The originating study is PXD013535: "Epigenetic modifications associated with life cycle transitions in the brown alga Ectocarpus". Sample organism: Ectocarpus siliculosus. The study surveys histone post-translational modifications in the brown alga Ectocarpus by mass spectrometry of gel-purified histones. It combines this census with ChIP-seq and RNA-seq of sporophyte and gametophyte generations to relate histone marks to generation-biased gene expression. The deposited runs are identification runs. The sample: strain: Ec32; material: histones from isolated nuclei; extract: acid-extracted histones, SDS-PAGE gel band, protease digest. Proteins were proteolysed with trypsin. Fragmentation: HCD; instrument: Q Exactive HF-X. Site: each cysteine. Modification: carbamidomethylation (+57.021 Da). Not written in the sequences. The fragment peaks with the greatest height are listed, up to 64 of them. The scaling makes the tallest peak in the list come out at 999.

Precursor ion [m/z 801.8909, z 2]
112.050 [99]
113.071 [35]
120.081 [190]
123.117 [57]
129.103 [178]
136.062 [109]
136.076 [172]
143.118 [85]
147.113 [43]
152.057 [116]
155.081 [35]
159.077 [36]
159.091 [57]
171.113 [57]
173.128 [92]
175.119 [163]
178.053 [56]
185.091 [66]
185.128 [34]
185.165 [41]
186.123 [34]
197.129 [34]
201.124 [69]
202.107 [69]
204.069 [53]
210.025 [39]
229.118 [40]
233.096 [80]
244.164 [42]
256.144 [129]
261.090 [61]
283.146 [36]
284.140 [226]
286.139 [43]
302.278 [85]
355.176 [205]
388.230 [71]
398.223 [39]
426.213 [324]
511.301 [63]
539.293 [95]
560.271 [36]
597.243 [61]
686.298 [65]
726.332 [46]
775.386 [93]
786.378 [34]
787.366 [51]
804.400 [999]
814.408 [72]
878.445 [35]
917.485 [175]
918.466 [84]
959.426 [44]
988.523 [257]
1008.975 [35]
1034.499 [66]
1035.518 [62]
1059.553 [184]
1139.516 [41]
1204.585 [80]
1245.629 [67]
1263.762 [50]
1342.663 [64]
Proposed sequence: EMPWAAIPFGDVNR (confident, 99%)
PTMs: none; Formula: C73H107N19O20S; Theoretical neutral mass: 1601.7660 Da; Precursor error: +0.7 ppm; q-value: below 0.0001; Stretches of unproven order: E1-M2, P8-F9, G10-D11, V12-N13
Marked peaks:
y_1	175.119
y_3	388.230
y_5	560.271
y_7	804.400
y_8	917.485
y_9	988.523
y_10	1059.553
y_11	1245.629
b_2	261.090
b_6	686.298
y_7-NH3	787.366
b_5-H2O	597.243
a_2	233.096
internal AI	185.128
internal PW-CO	256.144
internal PW	284.140
internal PWA	355.176
internal PWAA	426.213
imm(F)	120.081
imm(W)	159.091